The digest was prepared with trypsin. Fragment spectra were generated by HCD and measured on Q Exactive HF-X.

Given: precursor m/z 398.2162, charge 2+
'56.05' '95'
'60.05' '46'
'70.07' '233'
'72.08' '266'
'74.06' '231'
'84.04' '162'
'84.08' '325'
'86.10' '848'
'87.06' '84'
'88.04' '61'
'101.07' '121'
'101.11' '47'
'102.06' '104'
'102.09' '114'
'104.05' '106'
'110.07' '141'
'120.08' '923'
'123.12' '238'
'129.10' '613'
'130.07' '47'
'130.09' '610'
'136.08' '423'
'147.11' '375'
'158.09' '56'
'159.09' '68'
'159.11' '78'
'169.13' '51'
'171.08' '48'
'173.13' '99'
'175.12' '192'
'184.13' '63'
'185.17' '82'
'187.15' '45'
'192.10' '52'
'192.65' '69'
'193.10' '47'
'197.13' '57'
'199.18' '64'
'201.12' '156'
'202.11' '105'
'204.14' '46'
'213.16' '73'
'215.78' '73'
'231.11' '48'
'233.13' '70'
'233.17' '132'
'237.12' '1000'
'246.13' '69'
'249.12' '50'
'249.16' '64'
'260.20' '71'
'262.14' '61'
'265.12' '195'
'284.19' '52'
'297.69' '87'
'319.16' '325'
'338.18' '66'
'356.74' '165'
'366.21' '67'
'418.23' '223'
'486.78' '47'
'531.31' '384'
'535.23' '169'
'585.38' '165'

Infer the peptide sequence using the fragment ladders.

Converting the precursor at m/z 398.2162 (2+) to neutral mass gives 794.418 Da.

y series, C-terminal residue first, counted from water plus a proton (19.018):
y1 147.11: +128.09 = K
y2 262.14: +115.03 = D
y3 319.16: +57.02 = G
y4 418.23: +99.07 = V
y5 531.31: +113.08 = L/I
Difference between MH+ and the last y ion: 264.12 = a gap that could be T + Y

Combined: [264.12]LVGDK. These steps give only the mass of each gap. Any L could be I.

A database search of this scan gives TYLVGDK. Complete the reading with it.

TY weighs 264.111, for the gap of 264.12.
The whole peptide comes to 794.417 Da, against 794.418 measured.

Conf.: high
Ion assignments: y1 (147.11); y2 (262.14); y3 (319.16); y4 (418.23); y5 (531.31); b2 (265.12); y1-H2O (129.10); y1-NH3 (130.09); a1 (74.06); a2 (237.12); int LV-CO (185.17); int LV (213.16); V immonium (72.08); K-NH3 immonium (84.08); L/I immonium (86.10); D immonium (88.04); K immonium (101.11); Y immonium (136.08)